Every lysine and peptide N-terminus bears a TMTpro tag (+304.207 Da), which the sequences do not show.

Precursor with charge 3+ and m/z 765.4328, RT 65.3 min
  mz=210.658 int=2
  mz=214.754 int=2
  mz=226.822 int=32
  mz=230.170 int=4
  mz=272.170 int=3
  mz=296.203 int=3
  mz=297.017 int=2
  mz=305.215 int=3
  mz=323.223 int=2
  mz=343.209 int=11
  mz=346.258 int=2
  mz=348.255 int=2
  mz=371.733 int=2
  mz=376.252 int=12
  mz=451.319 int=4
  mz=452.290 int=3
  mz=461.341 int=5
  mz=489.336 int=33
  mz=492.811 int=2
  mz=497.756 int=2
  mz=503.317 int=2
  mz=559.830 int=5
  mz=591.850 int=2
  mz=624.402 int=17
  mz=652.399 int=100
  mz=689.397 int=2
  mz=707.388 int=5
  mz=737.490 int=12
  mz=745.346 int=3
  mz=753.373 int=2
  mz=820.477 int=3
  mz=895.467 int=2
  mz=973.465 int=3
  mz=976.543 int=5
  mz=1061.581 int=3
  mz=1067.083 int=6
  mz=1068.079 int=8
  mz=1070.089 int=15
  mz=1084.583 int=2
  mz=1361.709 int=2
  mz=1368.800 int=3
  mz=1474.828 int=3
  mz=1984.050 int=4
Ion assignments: y3 343.209, b4 707.388, y7++ 559.830, b12++ 976.543, b5 820.477, cleaved tag 305.215, y10 1474.828, y2 272.170, y9 1361.709
Best hit: TTAEIIQDEVKDAPR (good, 90%)
Mods: only the fixed ones
Chemical formula: C87[13C]14H170N22[15N]4O33
Calculated mass: 2293.2775 Da
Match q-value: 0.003
Precursor neutral mass: 2293.277 Da

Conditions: Peptides were produced with trypsin as the protease. Tandem mass spectra were obtained on Orbitrap Fusion Lumos.